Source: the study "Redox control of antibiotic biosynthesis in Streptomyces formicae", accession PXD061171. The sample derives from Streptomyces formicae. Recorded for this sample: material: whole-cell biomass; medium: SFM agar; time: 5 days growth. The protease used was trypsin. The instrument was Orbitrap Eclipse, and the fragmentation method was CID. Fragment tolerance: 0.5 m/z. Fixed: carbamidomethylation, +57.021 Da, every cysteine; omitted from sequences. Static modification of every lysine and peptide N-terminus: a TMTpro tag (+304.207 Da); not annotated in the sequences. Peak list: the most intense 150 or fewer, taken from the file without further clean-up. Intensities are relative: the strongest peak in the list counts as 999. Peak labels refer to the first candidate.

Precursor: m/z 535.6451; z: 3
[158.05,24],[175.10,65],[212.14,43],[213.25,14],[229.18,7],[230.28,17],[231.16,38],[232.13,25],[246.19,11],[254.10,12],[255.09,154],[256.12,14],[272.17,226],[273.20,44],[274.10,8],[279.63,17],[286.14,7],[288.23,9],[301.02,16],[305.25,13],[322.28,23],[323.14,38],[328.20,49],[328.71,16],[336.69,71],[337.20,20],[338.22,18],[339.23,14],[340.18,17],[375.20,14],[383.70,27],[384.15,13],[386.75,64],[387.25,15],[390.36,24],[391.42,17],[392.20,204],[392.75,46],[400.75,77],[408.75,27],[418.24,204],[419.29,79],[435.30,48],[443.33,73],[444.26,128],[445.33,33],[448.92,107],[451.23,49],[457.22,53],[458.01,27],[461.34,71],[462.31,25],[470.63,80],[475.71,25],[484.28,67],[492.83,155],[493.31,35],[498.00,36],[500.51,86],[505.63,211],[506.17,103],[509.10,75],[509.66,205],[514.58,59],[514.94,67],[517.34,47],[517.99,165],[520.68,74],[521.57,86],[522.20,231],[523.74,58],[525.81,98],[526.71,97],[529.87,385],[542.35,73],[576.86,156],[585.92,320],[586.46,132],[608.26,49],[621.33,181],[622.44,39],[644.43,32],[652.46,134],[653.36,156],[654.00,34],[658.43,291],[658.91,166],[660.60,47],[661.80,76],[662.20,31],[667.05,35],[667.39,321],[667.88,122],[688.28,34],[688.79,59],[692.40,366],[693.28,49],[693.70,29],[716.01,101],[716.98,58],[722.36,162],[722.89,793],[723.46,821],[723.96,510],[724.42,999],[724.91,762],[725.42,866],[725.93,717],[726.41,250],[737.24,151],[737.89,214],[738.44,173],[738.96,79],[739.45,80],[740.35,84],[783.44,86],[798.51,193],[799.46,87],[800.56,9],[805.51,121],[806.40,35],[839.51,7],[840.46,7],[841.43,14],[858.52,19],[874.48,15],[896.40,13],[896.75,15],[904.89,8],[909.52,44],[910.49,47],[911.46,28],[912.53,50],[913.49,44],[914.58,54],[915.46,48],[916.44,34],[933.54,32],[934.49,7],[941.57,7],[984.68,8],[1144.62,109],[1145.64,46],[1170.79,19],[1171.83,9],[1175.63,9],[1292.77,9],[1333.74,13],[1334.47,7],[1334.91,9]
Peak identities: parent-H2O³⁺ (529.87), y6 (692.40), b9²⁺ (667.39), b8²⁺ (585.92), b9-H2O²⁺ (658.43), y4 (522.20), y2 (272.17), y3-NH3 (418.24), y5 (621.33), b8-H2O²⁺ (576.86), b6²⁺ (492.83), y2-NH3 (255.09), y7 (805.51), y10 (1144.62), b10²⁺ (716.01), b4-NH3 (783.44), y3-NH3 iso1 (419.29), b7²⁺ (542.35), b1 (461.34), y1 (175.10), y6 iso1 (693.28), y3 (435.30), y10 iso1 (1145.64), y5 iso1 (622.44), y7 iso1 (806.40), a3 (644.43), y8 (933.54), b1 iso1 (462.31), y1-NH3 (158.05), y8 iso1 (934.49)
ID: RPNQLAVSYPR
Match confidence: 99%
Other candidates: none found
Precursor error: +1.0 ppm
Intensity explained: 25%
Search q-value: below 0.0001
Protein match: TsaA-like domain-containing protein (KY5_7260, A0A291QL36)